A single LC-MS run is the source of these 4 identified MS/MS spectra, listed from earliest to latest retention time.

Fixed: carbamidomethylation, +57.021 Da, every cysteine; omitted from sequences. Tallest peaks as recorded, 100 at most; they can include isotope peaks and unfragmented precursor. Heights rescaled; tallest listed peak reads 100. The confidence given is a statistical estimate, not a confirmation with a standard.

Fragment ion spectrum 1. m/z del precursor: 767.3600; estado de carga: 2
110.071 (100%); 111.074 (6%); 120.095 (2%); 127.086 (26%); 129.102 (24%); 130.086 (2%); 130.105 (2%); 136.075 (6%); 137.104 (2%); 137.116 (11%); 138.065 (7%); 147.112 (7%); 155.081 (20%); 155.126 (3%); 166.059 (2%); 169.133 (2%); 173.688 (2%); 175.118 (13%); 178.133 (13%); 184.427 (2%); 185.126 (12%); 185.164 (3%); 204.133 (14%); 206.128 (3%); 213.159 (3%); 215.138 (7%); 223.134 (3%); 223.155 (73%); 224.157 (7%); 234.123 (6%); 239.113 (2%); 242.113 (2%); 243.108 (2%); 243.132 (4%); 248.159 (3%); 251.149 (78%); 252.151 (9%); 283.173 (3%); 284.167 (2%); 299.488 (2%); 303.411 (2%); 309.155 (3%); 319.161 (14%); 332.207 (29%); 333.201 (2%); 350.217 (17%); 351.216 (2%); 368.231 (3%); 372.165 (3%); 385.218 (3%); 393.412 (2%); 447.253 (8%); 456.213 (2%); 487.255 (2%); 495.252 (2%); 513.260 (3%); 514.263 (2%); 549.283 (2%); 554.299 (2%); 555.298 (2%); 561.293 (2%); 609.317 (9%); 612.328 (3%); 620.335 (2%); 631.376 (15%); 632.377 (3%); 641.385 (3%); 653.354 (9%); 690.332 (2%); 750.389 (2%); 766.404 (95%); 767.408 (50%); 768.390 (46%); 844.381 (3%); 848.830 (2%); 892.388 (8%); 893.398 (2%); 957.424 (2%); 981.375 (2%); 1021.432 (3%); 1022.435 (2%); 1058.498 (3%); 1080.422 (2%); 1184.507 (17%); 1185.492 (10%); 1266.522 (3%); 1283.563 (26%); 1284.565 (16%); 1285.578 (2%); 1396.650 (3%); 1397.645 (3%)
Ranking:
1. HLVYESDQ(deam)NKDGK	0.90
2. HLVYESDQN(deam)KDGK	0.10
The peaks do not settle the modification site.
PTMs: deamidation on Q8
Share of listed intensity explained: 52%
Marked peaks for the leading candidate:
* 110.071 = Imm-H
* 251.149 = b2
* 223.155 = a2
* 332.207 = b3-H2O
* 1283.563 = y11
* 129.102 = y1-H2O
* 1184.507 = y10
* 350.217 = b3
* 1284.565 = y11 13C
* 319.161 = y3
* 204.133 = y2
* 252.151 = b2 13C
* 892.388 = y8
* 447.253 = y4
* 224.157 = a2 13C
* 147.112 = y1
* 136.075 = Imm-Y
* 111.074 = Imm-H 13C
* 185.164 = int. LV-CO
* 844.381 = b7
* 1266.522 = y11-NH3
* 213.159 = int. LV
* 1397.645 = y12 13C
* 1396.650 = y12
* 1021.432 = y9
* 1285.578 = y11 13C2
* 1022.435 = y9 13C
* 893.398 = y8 13C
* 690.332 = y6
* 130.086 = y1-NH3
* 130.105 = y1-H2O 13C
* 561.293 = y5

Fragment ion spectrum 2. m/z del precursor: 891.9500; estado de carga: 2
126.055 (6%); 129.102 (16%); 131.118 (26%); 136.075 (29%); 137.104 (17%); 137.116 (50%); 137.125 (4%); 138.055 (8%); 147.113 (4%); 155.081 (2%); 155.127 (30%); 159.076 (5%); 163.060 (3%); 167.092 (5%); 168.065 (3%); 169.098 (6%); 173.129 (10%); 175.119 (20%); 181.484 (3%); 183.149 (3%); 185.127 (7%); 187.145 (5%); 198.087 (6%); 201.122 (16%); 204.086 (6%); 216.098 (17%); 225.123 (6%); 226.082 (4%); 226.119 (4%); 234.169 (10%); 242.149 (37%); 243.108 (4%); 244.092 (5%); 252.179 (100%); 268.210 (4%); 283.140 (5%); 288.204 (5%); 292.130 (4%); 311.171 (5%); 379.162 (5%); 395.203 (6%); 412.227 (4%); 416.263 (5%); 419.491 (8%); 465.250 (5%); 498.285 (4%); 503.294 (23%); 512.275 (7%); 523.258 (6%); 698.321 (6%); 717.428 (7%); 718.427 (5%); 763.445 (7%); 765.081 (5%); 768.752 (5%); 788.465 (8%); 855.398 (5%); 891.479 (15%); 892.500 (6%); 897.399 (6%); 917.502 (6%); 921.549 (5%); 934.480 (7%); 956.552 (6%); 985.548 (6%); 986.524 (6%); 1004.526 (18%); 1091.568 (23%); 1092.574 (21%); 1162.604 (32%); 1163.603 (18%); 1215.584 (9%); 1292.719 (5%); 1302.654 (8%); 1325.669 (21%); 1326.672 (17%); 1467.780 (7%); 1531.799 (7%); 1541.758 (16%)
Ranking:
1. LQSQ(deam)YASSEATISQLR	0.95
2. LQSQYASSEATISQLR picked at isotope +1	0.05
A deamidated peptide is hard to tell from a heavier isotope of the unmodified one.
PTMs: deamidation on Q4
Share of listed intensity explained: 37%
Marked peaks for the leading candidate:
* 242.149 = b2
* 1162.604 = y11
* 136.075 = Imm-Y
* 1091.568 = y10
* 503.294 = y4
* 1325.669 = y12
* 1092.574 = y10 13C
* 175.119 = y1
* 1163.603 = y11 13C
* 1004.526 = y9
* 1326.672 = y12 13C
* 1541.758 = y14
* 788.465 = y7
* 717.428 = y6
* 986.524 = y9-H2O
* 225.123 = b2-NH3
* 917.502 = y8
* 311.171 = b3-H2O
* 416.263 = y3
* 718.427 = y6 13C
* 288.204 = y2

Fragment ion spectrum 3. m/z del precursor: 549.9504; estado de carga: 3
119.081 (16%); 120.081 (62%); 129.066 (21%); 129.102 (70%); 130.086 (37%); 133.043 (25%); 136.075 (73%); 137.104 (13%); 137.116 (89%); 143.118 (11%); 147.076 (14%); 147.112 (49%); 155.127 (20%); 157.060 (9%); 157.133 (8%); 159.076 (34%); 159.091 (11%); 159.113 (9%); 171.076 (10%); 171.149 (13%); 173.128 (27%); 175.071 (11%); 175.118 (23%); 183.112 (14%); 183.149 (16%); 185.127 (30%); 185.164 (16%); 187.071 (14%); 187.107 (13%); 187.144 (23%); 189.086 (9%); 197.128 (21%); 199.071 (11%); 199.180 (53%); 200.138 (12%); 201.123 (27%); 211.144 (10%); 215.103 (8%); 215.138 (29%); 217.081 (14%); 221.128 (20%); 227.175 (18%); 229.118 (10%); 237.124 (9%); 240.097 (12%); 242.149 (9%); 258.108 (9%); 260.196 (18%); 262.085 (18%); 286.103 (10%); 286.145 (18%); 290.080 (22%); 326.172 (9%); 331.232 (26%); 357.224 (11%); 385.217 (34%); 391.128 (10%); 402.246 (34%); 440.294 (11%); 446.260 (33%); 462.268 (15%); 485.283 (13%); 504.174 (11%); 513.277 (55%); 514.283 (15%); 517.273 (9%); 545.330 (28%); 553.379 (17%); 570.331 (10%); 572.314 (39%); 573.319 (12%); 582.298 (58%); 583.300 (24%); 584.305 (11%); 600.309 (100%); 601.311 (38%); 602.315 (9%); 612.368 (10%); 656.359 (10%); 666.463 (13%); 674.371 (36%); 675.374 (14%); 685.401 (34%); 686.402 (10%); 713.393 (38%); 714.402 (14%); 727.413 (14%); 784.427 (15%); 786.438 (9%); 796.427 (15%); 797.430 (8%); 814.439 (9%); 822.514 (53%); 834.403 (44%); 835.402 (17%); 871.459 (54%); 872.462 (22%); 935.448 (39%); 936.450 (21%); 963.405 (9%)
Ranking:
1. RQ(deam)VQSLTCEVDALK	0.98
PTMs: deamidation on Q2
Share of listed intensity explained: 45%
Marked peaks:
* 600.309 = b5
* 129.102 = y1-H2O
* 582.298 = b5-H2O
* 513.277 = b4
* 147.112 = y1
* 834.403 = y7
* 935.448 = y8
* 572.314 = a5
* 713.393 = b6
* 601.311 = b5 13C
* 130.086 = y1-NH3
* 674.371 = y6
* 385.217 = b3
* 685.401 = a6
* 446.260 = y4
* 545.330 = y5
* 331.232 = y3
* 133.043 = Imm-C(cam)
* 583.300 = b5-H2O 13C
* 936.450 = y8 13C
* 260.196 = y2
* 835.402 = y7 13C
* 514.283 = b4 13C
* 796.427 = b7-H2O
* 714.402 = b6 13C
* 675.374 = y6 13C
* 485.283 = a4
* 573.319 = a5 13C
* 504.174 = int. CEVD
* 357.224 = a3
* 584.305 = b5-H2O 13C2
* 686.402 = a6 13C
* 391.128 = int. TCE
* 656.359 = y6-H2O
* 602.315 = b5 13C2
* 814.439 = b7
* 797.430 = b7-H2O 13C

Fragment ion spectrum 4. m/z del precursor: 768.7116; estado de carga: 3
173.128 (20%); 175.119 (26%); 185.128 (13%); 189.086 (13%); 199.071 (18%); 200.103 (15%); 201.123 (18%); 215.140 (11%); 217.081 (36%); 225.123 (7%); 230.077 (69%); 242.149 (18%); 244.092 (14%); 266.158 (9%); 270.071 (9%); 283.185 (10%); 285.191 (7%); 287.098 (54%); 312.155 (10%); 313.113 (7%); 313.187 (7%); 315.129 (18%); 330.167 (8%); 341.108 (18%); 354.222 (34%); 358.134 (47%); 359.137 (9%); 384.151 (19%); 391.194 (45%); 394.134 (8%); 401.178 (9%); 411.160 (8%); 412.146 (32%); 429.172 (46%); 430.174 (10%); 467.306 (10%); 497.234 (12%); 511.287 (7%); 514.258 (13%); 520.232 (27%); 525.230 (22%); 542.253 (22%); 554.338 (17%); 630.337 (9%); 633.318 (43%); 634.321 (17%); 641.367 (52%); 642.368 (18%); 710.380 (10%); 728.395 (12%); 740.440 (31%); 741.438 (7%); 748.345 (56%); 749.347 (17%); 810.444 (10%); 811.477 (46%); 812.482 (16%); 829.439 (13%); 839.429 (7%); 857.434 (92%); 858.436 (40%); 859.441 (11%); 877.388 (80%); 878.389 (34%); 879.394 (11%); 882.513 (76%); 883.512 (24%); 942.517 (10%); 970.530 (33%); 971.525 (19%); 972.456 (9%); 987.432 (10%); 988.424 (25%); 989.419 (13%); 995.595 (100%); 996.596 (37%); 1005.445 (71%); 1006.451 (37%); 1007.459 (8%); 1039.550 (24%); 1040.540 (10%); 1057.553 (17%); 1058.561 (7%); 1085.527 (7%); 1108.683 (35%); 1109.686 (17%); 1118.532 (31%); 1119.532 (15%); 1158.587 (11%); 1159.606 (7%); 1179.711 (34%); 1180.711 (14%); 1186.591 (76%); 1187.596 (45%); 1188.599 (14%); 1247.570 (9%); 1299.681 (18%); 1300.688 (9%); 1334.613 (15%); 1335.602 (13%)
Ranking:
1. IRELESQ(deam)ISELQEDLESER	0.99
PTMs: deamidation on Q7
Share of listed intensity explained: 48%
Marked peaks:
* 857.434 = b7
* 877.388 = y7
* 1186.591 = b10
* 1005.445 = y8
* 748.345 = y6
* 641.367 = b5
* 391.194 = y3
* 1187.596 = b10 13C
* 633.318 = y5
* 858.436 = b7 13C
* 1006.451 = y8 13C
* 878.389 = y7 13C
* 970.530 = b8
* 1118.532 = y9
* 520.232 = y4
* 175.119 = y1
* 988.424 = y8-NH3
* 1039.550 = b9-H2O
* 971.525 = b8 13C
* 642.368 = b5 13C
* 1299.681 = b11
* 1057.553 = b9
* 634.321 = y5 13C
* 749.347 = y6 13C
* 1119.532 = y9 13C
* 1334.613 = y11
* 1188.599 = b10 13C2
* 989.419 = y8-NH3 13C
* 829.439 = a7
* 728.395 = b6
* 859.441 = b7 13C2
* 879.394 = y7 13C2
* 987.432 = y8-H2O
* 710.380 = b6-H2O
* 312.155 = int. LES-H2O
* 1040.540 = b9-NH3
* 1247.570 = y10
* 1300.688 = b11 13C
* 1007.459 = y8 13C2
* 330.167 = int. LES
* 1058.561 = b9 13C
* 839.429 = b7-H2O

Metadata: The sample analysed here came from Homo sapiens. Experimental condition: material: ectopic endometriotic stromal cells; method: SILAC spike-in standard, Q Exactive LC-MS/MS. Proteolysis was carried out with trypsin. The spectra were recorded with HCD fragmentation.